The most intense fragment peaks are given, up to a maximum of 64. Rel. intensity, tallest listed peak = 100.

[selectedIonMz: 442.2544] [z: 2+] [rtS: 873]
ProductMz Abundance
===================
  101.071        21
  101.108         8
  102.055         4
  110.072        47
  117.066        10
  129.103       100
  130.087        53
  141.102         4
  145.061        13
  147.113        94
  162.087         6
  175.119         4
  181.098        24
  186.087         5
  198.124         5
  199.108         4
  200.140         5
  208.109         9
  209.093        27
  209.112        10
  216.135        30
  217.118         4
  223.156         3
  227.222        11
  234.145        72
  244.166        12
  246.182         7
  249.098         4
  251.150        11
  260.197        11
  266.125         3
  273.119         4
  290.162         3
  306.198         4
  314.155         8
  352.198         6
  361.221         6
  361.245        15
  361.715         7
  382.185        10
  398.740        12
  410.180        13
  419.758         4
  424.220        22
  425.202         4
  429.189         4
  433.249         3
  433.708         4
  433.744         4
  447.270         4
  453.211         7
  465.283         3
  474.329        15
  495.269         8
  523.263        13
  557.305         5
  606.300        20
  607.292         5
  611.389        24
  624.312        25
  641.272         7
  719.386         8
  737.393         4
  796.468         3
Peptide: SGQHLTIK (prob. 99%)
Mods: none
Bonds covered: 7 of 7
Protein's organism: Danio rerio
Observed mass: 882.494 Da
Order taken from the database: none
Identified fragments: 101.071 is immonium Q, 101.108 is immonium K, 110.072 is immonium H, 117.066 is a2+, 129.103 is y1-H2O+, 130.087 is y1-NH3+, 145.061 is b2+, 147.113 is y1+, 186.087 is int(GQ), 223.156 is int(HL-CO), 251.150 is int(HL), 260.197 is y2+, 266.125 is int(QH), 273.119 is b3+, 306.198 is y5++, 352.198 is int(HLT), 361.221 is y6-H2O++, 361.245 is y3+, 361.715 is y6-NH3++, 382.185 is a4+, 398.740 is y7++, 410.180 is b4+, 433.249 is parent-H2O++, 433.744 is parent-NH3++, 465.283 is int(HLTI), 474.329 is y4+, 495.269 is a5+, 523.263 is b5+, 606.300 is b6-H2O+, 611.389 is y5+, 624.312 is b6+, 719.386 is b7-H2O+, 737.393 is b7+, 796.468 is y7+

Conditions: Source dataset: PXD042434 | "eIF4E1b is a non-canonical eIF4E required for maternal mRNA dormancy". Species sampled: Danio rerio. Enzyme: trypsin. The spectra were recorded with HCD fragmentation.